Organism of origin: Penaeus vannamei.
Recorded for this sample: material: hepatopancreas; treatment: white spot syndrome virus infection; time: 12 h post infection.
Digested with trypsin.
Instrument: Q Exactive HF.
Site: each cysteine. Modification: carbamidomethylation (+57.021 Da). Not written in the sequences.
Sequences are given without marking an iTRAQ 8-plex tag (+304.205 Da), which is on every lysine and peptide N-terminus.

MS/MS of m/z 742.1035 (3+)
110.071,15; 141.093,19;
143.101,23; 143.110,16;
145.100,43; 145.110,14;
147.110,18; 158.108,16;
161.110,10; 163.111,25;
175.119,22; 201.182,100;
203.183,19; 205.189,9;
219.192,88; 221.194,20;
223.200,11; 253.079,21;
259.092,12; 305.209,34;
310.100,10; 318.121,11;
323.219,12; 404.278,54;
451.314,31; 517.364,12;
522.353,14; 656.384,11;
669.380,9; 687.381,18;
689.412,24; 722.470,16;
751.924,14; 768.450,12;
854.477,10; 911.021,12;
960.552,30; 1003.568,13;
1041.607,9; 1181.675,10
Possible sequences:
#1 VIGDKHEDSIAK 99%
Monoisotopic mass: 2223.2991 Da; Matched intensity: 25%; Bonds covered: 6 of 11; Measured neutral mass: 2223.289 Da
Interpreted peaks:
110.07	immonium H
404.28	b1
451.31	y1
517.36	b2
522.35	y2
689.41	b4
722.47	y4
751.92	b8 2+
768.45	y8 2+
854.48	y10 2+
911.02	y11 2+